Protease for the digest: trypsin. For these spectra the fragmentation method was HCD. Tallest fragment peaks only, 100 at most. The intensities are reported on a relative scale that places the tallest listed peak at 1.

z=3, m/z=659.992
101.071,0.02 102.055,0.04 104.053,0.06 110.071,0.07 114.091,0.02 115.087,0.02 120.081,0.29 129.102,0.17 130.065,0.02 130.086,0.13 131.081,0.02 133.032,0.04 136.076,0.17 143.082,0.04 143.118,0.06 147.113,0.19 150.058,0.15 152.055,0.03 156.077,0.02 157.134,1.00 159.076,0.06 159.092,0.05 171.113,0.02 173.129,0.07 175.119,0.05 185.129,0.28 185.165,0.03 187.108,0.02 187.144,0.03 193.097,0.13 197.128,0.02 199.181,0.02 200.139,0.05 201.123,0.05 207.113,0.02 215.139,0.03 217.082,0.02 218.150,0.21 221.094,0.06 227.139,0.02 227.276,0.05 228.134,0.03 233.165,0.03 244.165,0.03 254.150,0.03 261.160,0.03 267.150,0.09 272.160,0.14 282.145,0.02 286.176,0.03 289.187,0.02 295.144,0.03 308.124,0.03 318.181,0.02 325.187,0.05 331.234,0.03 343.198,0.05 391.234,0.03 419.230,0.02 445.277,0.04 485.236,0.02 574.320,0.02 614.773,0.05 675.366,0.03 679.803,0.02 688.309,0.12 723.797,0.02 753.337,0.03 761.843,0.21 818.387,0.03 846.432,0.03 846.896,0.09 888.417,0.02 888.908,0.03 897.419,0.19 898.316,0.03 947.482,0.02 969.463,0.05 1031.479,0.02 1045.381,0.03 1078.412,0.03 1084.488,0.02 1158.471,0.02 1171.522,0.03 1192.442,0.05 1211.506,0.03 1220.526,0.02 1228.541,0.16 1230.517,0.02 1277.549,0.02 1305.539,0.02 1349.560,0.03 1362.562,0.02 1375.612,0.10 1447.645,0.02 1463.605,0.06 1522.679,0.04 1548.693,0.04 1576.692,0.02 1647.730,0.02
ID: AITGIFFGSDTGNTENIAK with a sodium ion in place of a proton (+21.982 Da); the site is not settled
Confidence: 0.90
Measured neutral mass: 1976.954 Da
Annotation: {"157.134": "a2", "120.081": "immonium F", "185.129": "b2", "218.150": "y2", "761.843": "y14(2+)", "147.113": "y1", "897.419": "y17(2+)", "129.102": "y1-H2O", "1228.541": "y12", "272.160": "internal-ITG", "130.086": "y1-NH3", "688.309": "y13(2+)", "1375.612": "y13", "267.150": "internal-FF-CO", "846.896": "y16(2+)", "159.076": "internal-TG", "143.118": "internal-GI-CO", "343.198": "b4", "614.773": "y12(2+)", "200.139": "y2-H2O", "325.187": "b4-H2O", "201.123": "y2-NH3", "1522.679": "y14", "102.055": "immonium E", "445.277": "y4", "818.387": "y15(2+)", "331.234": "y3", "286.176": "b3", "215.139": "internal-IT", "1211.506": "y12-NH3", "233.165": "internal-IF-CO", "675.366": "y6", "888.908": "y17-NH3(2+)", "254.150": "internal-ITG-H2O", "187.144": "internal-IT-CO", "846.432": "y8", "295.144": "internal-FF", "228.134": "internal-NI", "261.160": "internal-IF", "1171.522": "y11", "318.181": "internal-GIF", "1084.488": "y10", "131.081": "internal-TG-CO", "171.113": "internal-GI", "947.482": "y9", "1031.479": "b10", "197.128": "internal-IT-H2O", "419.230": "internal-TGIF", "888.417": "y17-H2O(2+)", "1647.730": "b16", "574.320": "y5"}